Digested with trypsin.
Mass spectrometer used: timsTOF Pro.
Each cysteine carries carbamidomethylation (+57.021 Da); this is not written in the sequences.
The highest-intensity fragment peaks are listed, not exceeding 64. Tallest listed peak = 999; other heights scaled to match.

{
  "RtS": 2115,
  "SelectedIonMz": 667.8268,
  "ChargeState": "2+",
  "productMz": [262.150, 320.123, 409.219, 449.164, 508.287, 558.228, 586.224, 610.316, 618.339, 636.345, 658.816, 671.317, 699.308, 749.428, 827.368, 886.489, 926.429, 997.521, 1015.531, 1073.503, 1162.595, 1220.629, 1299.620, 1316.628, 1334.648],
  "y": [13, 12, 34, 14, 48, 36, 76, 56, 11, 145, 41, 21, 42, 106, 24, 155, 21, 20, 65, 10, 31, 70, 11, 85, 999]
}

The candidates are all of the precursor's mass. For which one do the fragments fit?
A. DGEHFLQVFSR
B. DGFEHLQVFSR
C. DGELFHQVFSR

Candidate B. The counts of b and y ions that match are 12 for A, 16 for B and 10 for C.

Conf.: 99%
Explained peaks: y2 at 262.150, b3 at 320.123, y3 at 409.219, b4 at 449.164, y4 at 508.287, a5 at 558.228, b5 at 586.224, y10 2+ at 610.316, y5-H2O at 618.339, y5 at 636.345, parent-H2O 2+ at 658.816, a6 at 671.317, b6 at 699.308, y6 at 749.428, b7 at 827.368, y7 at 886.489, b8 at 926.429, y8-H2O at 997.521, y8 at 1015.531, b9 at 1073.503, y9 at 1162.595, parent at 1334.648